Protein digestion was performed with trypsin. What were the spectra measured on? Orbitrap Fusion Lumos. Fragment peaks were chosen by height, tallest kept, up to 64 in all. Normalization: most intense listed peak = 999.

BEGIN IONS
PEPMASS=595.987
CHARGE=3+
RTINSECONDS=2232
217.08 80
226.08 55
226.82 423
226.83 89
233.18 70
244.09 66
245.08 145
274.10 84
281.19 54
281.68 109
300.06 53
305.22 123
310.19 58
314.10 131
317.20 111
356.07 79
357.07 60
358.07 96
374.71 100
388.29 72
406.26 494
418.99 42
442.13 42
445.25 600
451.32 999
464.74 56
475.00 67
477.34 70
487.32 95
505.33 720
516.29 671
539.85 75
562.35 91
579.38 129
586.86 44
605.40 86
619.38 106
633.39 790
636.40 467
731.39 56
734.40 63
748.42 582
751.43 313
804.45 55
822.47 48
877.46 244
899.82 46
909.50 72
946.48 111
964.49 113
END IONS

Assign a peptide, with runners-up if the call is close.
[TMTpro]-TVQDESADGQK[TMTpro]
Confidence in the match: 99%
Alternative assignments: nothing close

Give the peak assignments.
mz,ion
217.08,int ES
244.09,int QD
245.08,int DE
274.10,int SAD
281.68,y(2)-NH3++
305.22,whole tag
310.19,y(3)-NH3++
406.26,b(1)
451.32,y(1)
477.34,a(2)
487.32,b(2)-H2O
505.33,b(2)
562.35,y(2)-NH3
579.38,y(2)
605.40,a(3)
619.38,y(3)-NH3
633.39,b(3)
636.40,y(3)
731.39,b(4)-NH3
734.40,y(4)-NH3
748.42,b(4)
751.43,y(4)
804.45,y(5)-H2O
822.47,y(5)
877.46,b(5)
909.50,y(6)
946.48,b(6)-H2O
964.49,b(6)

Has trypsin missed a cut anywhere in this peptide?
It has none.

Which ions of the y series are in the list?
y1, y2, y3, y4, y5 and y6.

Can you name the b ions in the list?
b1, b2, b3, b4, b5 and b6.